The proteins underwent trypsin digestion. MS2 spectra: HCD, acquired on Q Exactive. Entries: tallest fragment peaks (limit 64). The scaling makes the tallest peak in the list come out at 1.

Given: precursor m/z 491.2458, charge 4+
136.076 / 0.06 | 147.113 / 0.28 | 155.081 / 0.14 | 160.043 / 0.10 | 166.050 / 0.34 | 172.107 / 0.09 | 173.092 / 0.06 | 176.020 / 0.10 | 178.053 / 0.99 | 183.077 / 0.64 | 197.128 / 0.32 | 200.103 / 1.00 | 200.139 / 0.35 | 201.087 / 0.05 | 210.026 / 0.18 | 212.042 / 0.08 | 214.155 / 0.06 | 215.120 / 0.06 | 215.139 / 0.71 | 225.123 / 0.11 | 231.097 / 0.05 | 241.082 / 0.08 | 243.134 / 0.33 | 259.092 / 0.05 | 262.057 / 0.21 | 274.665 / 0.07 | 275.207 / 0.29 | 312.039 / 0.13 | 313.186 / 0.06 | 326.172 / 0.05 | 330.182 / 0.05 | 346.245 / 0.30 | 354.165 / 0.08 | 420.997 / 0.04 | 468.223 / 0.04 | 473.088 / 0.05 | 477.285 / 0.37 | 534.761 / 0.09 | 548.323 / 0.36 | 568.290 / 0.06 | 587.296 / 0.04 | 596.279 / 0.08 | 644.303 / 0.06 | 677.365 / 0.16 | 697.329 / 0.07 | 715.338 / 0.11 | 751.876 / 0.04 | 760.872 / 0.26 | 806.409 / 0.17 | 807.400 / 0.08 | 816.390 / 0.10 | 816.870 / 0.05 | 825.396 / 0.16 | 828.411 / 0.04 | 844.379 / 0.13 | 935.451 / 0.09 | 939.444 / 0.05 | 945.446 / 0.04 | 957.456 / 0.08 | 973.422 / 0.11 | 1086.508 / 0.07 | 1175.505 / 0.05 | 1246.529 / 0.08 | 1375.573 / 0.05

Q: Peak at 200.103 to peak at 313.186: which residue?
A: Gap 113.083: leucine or isoleucine (L/I), residue mass 113.084.

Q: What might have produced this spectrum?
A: AQLEAERQTEEEAMAKK
Probability: 99%

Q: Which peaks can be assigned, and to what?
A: 147.113 y1; 172.107 a2; 173.092 int. EA-CO; 183.077 b2-NH3; 200.103 b2; 200.139 int. AK; 201.087 int. EA; 215.139 int. LE-CO; 225.123 int. LE-H2O; 231.097 int. TE; 241.082 int. EE-H2O; 243.134 int. LE; 259.092 int. EE; 274.665 y5(2+); 275.207 y2; 313.186 b3; 330.182 y6-H2O(2+); 346.245 y3; 477.285 y4; 548.323 y5; 677.365 y6; 760.872 y13(2+); 806.409 y7; 816.390 y14-H2O(2+); 825.396 y14(2+); 844.379 b15(2+); 935.451 y8

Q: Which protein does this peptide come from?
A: Uncharacterized protein (LtaPh_1612200, A0A640KCQ4, Leishmania tarentolae), residues 556 to 572.